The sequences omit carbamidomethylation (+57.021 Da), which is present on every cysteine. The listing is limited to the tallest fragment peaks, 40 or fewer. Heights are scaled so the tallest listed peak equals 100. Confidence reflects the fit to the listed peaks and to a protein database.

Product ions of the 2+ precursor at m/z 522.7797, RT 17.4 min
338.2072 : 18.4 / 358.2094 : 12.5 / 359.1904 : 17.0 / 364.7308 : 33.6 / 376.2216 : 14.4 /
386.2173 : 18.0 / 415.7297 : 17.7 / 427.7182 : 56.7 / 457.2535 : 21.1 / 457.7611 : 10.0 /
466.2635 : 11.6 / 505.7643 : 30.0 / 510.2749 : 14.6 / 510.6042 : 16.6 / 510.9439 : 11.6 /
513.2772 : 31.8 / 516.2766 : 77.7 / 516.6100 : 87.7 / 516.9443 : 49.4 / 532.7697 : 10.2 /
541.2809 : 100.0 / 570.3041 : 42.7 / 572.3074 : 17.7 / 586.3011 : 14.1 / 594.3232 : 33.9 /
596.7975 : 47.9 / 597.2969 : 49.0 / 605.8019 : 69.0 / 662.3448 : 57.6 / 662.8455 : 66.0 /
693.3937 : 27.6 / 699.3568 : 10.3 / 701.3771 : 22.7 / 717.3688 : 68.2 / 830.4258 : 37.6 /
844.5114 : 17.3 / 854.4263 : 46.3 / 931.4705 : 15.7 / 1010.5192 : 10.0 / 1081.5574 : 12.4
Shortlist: {"ITEMLAPNR": "90%"}
Molecular formula: C44H77N13O14S
Error: +1.4 ppm
Bond coverage: 5 of 8
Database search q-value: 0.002
Protein match: Type VI secretion protein (MXAN_4808, Q1D304)
Protein positions: 49-57
Precursor neutral mass: 1043.545 Da
Order taken from the database: M4-L5, P7-R9
Assigned peaks: 386.2173 -> y3; 457.2535 -> y4; 570.3041 -> b5-H2O; 701.3771 -> y6; 830.4258 -> y7; 931.4705 -> y8

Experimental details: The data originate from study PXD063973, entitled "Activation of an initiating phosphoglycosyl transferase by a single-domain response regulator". The sample derives from Myxococcus xanthus DK 1622. Recorded for this sample: strain: DK1622 background; material: cells. The proteins were cleaved with trypsin. Instrument = Orbitrap Exploris 480; fragmentation = HCD.